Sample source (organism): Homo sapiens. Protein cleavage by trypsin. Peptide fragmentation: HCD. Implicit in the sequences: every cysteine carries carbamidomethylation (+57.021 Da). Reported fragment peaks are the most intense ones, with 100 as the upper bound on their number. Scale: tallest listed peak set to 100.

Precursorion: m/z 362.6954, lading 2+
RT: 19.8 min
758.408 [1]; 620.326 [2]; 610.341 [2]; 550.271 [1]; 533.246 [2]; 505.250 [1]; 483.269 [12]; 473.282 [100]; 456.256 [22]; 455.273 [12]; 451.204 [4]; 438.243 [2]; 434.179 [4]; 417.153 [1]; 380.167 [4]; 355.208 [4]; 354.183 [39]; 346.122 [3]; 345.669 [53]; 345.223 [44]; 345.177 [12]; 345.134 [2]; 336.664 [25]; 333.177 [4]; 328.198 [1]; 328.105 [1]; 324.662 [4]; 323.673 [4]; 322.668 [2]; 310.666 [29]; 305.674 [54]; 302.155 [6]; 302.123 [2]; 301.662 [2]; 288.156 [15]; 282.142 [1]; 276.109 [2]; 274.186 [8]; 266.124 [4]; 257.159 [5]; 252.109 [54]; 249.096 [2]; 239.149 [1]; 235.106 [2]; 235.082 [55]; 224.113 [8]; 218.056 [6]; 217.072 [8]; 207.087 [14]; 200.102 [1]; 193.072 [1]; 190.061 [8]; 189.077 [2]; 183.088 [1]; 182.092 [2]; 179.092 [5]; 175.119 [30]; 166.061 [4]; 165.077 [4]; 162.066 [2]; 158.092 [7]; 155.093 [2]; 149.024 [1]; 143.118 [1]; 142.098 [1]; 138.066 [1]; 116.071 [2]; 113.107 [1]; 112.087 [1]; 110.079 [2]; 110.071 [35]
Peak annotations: 175.12 y1, 274.19 y2, 345.22 y3, 473.28 y4, 610.34 y5, 305.67 y5++, 252.11 b2, 380.17 b3, 451.20 b4, 550.27 b5, 158.09 y1-NH3, 257.16 y2-NH3, 328.20 y3-NH3, 455.27 y4-H2O, 456.26 y4-NH3, 235.08 b2-NH3, 434.18 b4-NH3, 533.25 b5-NH3, 224.11 a2, 354.18 parent-NH3++, 200.10 internal-QA, 266.12 internal-HQ, 110.07 Imm-H, 112.09 Imm-R-NH3
Assignment: NHQAVR (98%)
Modified residues: none
Molecular formula: C29H49N13O9
Monoisotopic mass: 723.3776 Da
Error: -1.9 ppm
Intensity explained: 65%
Bond coverage: 5 of 5
Source protein: Histo-blood group ABO system transferase (ABO, P16442)
Position in protein: 347-352
Taxon: Homo sapiens